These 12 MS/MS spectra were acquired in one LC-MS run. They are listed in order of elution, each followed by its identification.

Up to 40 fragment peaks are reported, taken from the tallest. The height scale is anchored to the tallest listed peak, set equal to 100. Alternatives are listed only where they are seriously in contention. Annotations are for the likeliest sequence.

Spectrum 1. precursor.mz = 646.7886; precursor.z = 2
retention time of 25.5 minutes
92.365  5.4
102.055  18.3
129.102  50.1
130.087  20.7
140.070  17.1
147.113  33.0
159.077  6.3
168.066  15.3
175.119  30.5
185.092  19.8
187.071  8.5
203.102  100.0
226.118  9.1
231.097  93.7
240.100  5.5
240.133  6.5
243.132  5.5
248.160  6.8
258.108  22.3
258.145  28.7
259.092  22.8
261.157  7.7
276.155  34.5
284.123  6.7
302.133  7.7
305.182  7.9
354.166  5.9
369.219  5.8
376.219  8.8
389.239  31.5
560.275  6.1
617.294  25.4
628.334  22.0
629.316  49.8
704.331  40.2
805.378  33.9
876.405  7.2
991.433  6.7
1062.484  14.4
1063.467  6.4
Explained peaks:
- 102.055: imm(E)
- 129.102: y1-18
- 130.087: y1-17
- 147.113: y1
- 159.077: internal AD-28
- 187.071: internal AD
- 203.102: a2
- 231.097: b2
- 258.108: internal ADA
- 261.157: y2
- 284.123: b3-18
- 302.133: b3
- 560.275: y6
- 617.294: y7
- 704.331: y8
- 805.378: y9
- 876.405: y10
- 991.433: y11
- 1062.484: y12
Assignment: TEADATSGGGNANK 99%
Mods: none
Mass error: -1.1 ppm
Share of listed intensity explained: 60%
Bonds covered: 9 of 13
Order taken from the database: T1-E2, G9-A12

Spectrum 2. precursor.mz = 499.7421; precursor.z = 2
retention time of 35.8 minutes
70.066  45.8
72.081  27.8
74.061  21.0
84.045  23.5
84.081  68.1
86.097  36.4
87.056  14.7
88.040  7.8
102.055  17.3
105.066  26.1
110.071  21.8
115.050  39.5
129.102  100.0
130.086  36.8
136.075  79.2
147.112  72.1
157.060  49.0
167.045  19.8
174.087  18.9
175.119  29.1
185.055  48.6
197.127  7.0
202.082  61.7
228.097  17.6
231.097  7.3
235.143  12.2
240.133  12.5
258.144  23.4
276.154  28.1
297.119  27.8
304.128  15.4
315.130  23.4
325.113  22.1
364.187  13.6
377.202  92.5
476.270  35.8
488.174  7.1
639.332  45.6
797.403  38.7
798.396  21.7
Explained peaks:
- 72.081: imm(V)
- 74.061: imm(T)
- 84.045: imm(E-18)
- 84.081: imm(K-17)
- 87.056: imm(N)
- 102.055: imm(E)
- 129.102: y1-18
- 130.086: y1-17
- 136.075: imm(Y)
- 147.112: y1
- 174.087: a2
- 185.055: b2-17
- 202.082: b2
- 231.097: internal TE
- 258.144: y2-18
- 276.154: y2
- 364.187: internal TYV
- 377.202: y3
- 476.270: y4
- 639.332: y5
- 797.403: y7
Assignment: SNGTYVTEK 99%
Mods: none
Mass error: -2.0 ppm
Share of listed intensity explained: 66%
Bonds covered: 6 of 8
Order taken from the database: S1-N2, G3-T4

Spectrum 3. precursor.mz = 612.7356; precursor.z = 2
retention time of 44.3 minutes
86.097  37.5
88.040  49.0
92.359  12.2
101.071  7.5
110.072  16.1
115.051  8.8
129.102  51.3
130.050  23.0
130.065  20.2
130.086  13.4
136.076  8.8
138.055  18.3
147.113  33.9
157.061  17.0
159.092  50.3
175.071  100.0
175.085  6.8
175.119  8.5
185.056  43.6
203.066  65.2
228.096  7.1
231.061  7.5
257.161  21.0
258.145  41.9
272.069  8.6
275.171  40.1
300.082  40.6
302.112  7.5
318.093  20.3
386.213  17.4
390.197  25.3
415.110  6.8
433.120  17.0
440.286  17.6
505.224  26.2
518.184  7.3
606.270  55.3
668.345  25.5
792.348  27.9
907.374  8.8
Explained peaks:
- 88.040: a1
- 101.071: imm(Q)
- 129.102: y1-18
- 130.086: y1-17
- 147.113: y1
- 159.092: imm(W)
- 175.071: a2
- 185.056: b2-18
- 203.066: b2
- 231.061: internal DD
- 257.161: y2-18
- 258.145: y2-17
- 275.171: y2
- 300.082: b3-18
- 302.112: internal DW
- 318.093: b3
- 390.197: y3
- 415.110: b4-18
- 433.120: b4
- 505.224: y4
- 518.184: internal DDWT
- 606.270: y5
- 792.348: y6
- 907.374: y7
Assignment: DSDDWTDDQK 99%
Mods: none
Mass error: -1.0 ppm
Share of listed intensity explained: 75%
Bonds covered: 8 of 9
Order taken from the database: D1-S2

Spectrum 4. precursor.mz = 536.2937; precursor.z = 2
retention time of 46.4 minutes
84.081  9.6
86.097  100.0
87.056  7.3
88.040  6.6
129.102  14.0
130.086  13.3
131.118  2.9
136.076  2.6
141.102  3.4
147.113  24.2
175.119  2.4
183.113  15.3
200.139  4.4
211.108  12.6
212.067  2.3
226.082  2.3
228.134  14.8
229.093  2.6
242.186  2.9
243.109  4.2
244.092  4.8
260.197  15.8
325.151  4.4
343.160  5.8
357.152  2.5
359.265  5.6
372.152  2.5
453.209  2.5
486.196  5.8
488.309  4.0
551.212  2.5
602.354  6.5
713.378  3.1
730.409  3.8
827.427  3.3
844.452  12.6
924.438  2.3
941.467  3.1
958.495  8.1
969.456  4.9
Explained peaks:
- 84.081: imm(K-17)
- 86.097: imm(L/I)
- 87.056: imm(N)
- 129.102: y1-18
- 130.086: y1-17
- 147.113: y1
- 200.139: a2
- 211.108: b2-17
- 226.082: internal NE-18
- 228.134: b2
- 229.093: internal NN
- 242.186: y2-18
- 243.109: internal NQ
- 244.092: internal NE
- 260.197: y2
- 325.151: b3-17
- 343.160: internal NEV
- 357.152: internal NNQ
- 359.265: y3
- 372.152: internal QNE
- 453.209: b4-17
- 486.196: internal NQNE
- 488.309: y4
- 602.354: y5
- 713.378: y6-17
- 730.409: y6
- 827.427: y7-17
- 844.452: y7
- 941.467: y8-17
- 958.495: y8
Assignment: LNNQNEVLK 99%
Mods: none
Mass error: +0.8 ppm
Share of listed intensity explained: 87%
Bonds covered: 8 of 8
Order taken from the database: none

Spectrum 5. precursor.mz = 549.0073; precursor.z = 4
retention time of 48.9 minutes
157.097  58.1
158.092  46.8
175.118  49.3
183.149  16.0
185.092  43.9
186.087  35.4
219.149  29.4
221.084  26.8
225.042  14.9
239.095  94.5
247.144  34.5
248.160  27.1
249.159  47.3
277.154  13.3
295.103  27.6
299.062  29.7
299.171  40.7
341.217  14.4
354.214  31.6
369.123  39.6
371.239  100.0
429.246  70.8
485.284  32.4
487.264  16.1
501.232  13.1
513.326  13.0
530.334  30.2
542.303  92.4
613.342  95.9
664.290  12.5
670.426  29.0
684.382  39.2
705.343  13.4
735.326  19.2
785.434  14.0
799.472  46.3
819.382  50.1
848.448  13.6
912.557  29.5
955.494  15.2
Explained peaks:
- 157.097: a2
- 158.092: y1-17
- 175.118: y1
- 185.092: b2
- 354.214: y3-17
- 371.239: y3
- 485.284: y4
- 542.303: y5
- 613.342: y6
- 684.382: y7
- 785.434: y8
Assignment: SPIDTTGHGSHC[Carbamidomethyl]ASTAAGNPVR 90%
Mods: carbamidomethylation on C12
Mass error: -1.3 ppm
Share of listed intensity explained: 41%
Bonds covered: 8 of 21
Order taken from the database: S1-P2, I3-S14, P20-V21

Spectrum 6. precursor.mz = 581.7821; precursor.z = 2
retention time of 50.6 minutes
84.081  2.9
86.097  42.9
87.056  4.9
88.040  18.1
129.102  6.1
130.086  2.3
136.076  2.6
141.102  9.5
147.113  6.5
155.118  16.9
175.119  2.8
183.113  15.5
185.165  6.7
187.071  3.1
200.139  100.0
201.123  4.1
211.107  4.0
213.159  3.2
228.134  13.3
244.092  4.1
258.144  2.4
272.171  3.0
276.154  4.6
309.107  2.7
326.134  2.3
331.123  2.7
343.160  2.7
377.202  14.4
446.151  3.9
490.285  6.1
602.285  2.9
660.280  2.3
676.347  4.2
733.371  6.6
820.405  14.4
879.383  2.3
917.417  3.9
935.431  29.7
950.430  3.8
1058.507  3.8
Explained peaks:
- 84.081: imm(K-17)
- 86.097: imm(L/I)
- 87.056: a1
- 88.040: imm(D)
- 129.102: y1-18
- 130.086: y1-17
- 147.113: y1
- 187.071: internal GE
- 200.139: a2
- 211.107: b2-17
- 228.134: b2
- 244.092: internal GGE
- 258.144: y2-18
- 276.154: y2
- 326.134: b3-17
- 331.123: internal SGGE
- 343.160: b3
- 377.202: y3
- 490.285: y4
- 676.347: y6
- 733.371: y7
- 820.405: y8
- 917.417: y9-18
- 935.431: y9
Assignment: NIDSGGELTEK 99%
Mods: none
Mass error: -1.5 ppm
Share of listed intensity explained: 78%
Bonds covered: 8 of 10
Order taken from the database: N1-I2, G6-E7

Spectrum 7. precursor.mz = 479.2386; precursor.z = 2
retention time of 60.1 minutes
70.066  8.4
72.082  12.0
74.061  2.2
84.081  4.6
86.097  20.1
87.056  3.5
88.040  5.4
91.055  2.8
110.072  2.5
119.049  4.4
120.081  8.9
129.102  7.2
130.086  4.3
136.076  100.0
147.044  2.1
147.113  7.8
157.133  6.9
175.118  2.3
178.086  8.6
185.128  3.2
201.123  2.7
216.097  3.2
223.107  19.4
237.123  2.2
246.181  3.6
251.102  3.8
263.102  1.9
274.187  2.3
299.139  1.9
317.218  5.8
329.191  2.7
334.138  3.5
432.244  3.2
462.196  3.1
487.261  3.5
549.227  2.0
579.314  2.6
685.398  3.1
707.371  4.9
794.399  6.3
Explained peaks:
- 72.082: imm(V)
- 84.081: imm(K-17)
- 88.040: imm(D)
- 120.081: imm(F)
- 129.102: y1-18
- 130.086: y1-17
- 136.076: imm(Y)
- 147.113: y1
- 216.097: internal SGA
- 223.107: a2
- 246.181: y2
- 251.102: b2
- 263.102: internal FD
- 317.218: y3
- 334.138: internal AFD
- 432.244: y4
- 579.314: y5
- 707.371: y7
- 794.399: y8
Assignment: YSGAFDAVK 99%
Mods: none
Mass error: +2.4 ppm
Share of listed intensity explained: 70%
Bonds covered: 7 of 8
Order taken from the database: G3-A4

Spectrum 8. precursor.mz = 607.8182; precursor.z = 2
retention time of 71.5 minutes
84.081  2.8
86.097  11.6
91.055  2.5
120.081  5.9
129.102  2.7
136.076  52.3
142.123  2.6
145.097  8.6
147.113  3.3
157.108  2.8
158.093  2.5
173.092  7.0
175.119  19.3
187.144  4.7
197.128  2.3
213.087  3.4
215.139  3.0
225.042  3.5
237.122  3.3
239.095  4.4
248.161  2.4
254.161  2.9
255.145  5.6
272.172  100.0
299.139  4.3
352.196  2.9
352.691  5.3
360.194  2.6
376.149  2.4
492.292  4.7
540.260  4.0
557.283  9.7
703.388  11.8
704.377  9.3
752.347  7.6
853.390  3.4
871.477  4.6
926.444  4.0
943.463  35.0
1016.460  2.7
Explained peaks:
- 86.097: imm(L/I)
- 157.108: y1-18
- 158.093: y1-17
- 175.119: y1
- 213.087: internal DP
- 254.161: y2-18
- 255.145: y2-17
- 272.172: y2
- 540.260: b4-17
- 557.283: b4
- 926.444: b8-17
- 943.463: b8
Assignment: RWVDALSDPR 90%
Mods: none
Mass error: +1.2 ppm
Share of listed intensity explained: 54%
Bonds covered: 3 of 9
Order taken from the database: R1-D4, A5-D8

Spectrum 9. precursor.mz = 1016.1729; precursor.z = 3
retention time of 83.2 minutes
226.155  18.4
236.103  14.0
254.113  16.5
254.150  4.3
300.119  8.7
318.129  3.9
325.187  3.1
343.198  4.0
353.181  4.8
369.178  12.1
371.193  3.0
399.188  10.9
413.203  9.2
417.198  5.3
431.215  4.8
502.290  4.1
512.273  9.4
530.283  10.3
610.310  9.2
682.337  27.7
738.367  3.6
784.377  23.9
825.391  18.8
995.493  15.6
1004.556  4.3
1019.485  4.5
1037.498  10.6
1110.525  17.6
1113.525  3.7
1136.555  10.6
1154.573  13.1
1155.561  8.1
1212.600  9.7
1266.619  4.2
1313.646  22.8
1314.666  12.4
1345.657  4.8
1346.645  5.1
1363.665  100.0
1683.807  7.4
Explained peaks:
- 226.155: internal PK
- 254.150: internal VPG
- 300.119: internal SET-18
- 318.129: internal SET
- 369.178: internal PGVD
- 371.193: internal PSSV
- 413.203: y8(2+)
- 417.198: internal SETV
- 431.215: b4
- 502.290: a5
- 512.273: b5-18
- 530.283: b5
- 610.310: y6
- 682.337: y14(2+)
- 738.367: y7
- 784.377: b16-17(2+)
- 825.391: y8
- 995.493: y10
- 1110.525: y11
- 1212.600: b12
- 1266.619: y13
- 1313.646: b13
- 1345.657: y14-18
- 1346.645: y14-17
- 1363.665: y14
Assignment: ISETVPKPSASDTPSSVPGVDGISQTTSSSK 90%
Mods: none
Mass error: -0.7 ppm
Share of listed intensity explained: 74%
Bonds covered: 11 of 30
Order taken from the database: I1-T4, P6-D12, P14-V17, G19-V20, G22-I23, T26-K31

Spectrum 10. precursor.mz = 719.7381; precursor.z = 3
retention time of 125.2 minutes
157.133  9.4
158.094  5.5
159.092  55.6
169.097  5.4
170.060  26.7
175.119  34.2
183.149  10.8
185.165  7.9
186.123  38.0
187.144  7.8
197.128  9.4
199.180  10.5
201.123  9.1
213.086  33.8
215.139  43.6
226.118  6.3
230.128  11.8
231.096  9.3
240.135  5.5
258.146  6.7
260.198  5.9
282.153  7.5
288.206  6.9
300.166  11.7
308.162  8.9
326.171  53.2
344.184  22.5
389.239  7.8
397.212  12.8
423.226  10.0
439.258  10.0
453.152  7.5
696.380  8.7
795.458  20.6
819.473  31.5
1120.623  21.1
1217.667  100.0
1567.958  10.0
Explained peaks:
- 158.094: y1-17
- 175.119: y1
- 186.123: internal GK
- 187.144: internal TI-28
- 197.128: internal TI-18
- 213.086: b2-18
- 215.139: internal TI
- 231.096: b2
- 300.166: internal GGGK
- 326.171: b3-18
- 344.184: b3
- 423.226: internal PPLD
- 439.258: b4-18
- 696.380: y5
- 795.458: y6
- 1120.623: y9
- 1217.667: y10
Assignment: ETILALGGGKPPLDVFVQFR 90%
Mods: none
Mass error: -3.2 ppm
Share of listed intensity explained: 62%
Bonds covered: 7 of 19
Order taken from the database: E1-T2, L4-K10, P12-D14, F16-F19

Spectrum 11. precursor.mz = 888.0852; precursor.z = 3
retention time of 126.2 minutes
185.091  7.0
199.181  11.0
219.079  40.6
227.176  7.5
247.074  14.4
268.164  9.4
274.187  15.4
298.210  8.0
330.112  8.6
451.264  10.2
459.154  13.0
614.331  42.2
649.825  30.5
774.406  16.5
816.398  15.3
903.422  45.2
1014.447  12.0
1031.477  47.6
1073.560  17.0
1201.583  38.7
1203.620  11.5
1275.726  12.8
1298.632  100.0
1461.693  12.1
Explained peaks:
- 219.079: a2
- 247.074: b2
- 268.164: internal PGL
- 330.112: b3-18
- 451.264: y3
- 459.154: b4-18
- 614.331: y4
- 649.825: y11(2+)
- 816.398: y6
- 903.422: y7
- 1014.447: y8-17
- 1031.477: y8
- 1201.583: y10
- 1298.632: y11
- 1461.693: y12
Assignment: DMTEFYLTTVYPGLQSSDYYLR 90%
Mods: none
Mass error: +1.1 ppm
Share of listed intensity explained: 80%
Bonds covered: 9 of 21
Order taken from the database: D1-M2, T3-V10, G13-L14, S17-D18, Y20-R22

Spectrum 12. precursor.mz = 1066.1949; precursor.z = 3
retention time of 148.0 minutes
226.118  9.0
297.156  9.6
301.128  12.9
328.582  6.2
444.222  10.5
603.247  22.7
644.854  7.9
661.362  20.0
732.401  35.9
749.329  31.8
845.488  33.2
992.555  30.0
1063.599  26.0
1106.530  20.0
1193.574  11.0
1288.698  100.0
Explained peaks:
- 226.118: internal PQ
- 297.156: internal PQA
- 301.128: b2
- 444.222: internal PQAF
- 644.854: y12(2+)
- 661.362: y6
- 732.401: y7
- 749.329: b6
- 845.488: y8
- 992.555: y9
- 1063.599: y10
- 1106.530: b9
- 1193.574: b10
- 1288.698: y12
Assignment: YHAEFTPLFSPENFDLPQAFLATAQSVR 90%
Mods: none
Mass error: -1.2 ppm
Share of listed intensity explained: 93%
Bonds covered: 10 of 27
Order taken from the database: Y1-H2, A3-T6, P7-F9, P11-L16, P17-Q18, T23-R28

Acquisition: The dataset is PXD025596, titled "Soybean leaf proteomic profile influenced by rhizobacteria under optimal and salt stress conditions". Species: Glycine max. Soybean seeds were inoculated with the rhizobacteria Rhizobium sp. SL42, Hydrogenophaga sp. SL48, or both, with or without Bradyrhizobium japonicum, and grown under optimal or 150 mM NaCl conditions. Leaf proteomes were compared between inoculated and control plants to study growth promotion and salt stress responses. Experimental condition: material: leaf; setting: growth chamber, vermiculite; time: 28 days after planting. The enzyme used for digestion was trypsin. Mass spectrometer used: Q Exactive HF.